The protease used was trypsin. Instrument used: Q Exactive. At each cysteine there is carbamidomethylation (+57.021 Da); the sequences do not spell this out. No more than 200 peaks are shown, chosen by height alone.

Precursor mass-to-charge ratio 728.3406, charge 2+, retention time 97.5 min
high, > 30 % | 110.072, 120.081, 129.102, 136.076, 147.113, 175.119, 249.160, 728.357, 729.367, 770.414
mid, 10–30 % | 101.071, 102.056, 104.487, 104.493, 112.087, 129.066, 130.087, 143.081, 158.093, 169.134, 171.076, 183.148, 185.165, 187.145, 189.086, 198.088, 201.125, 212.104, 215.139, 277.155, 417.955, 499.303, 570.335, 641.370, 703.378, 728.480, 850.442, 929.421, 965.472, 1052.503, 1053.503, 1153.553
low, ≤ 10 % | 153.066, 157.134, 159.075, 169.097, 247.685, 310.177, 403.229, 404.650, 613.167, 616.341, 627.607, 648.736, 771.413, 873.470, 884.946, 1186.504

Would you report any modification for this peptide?
The answer is no.

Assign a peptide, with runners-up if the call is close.
GSASTSDFSEQALR, confident, 99%

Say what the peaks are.
m/z 101.071: immonium Q
m/z 102.056: immonium E
m/z 112.087: immonium R-NH3
m/z 120.081: immonium F
m/z 158.093: y1-NH3
m/z 175.119: y1
m/z 198.088: b3-H2O
m/z 616.341: y5
m/z 703.378: y6
m/z 850.442: y7
m/z 965.472: y8
m/z 1052.503: y9
m/z 1053.503: y9 isotope
m/z 1153.553: y10

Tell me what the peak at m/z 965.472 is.
Identity of m/z 965.472: y8 - the last 8 residues (DFSEQALR), charge 1+.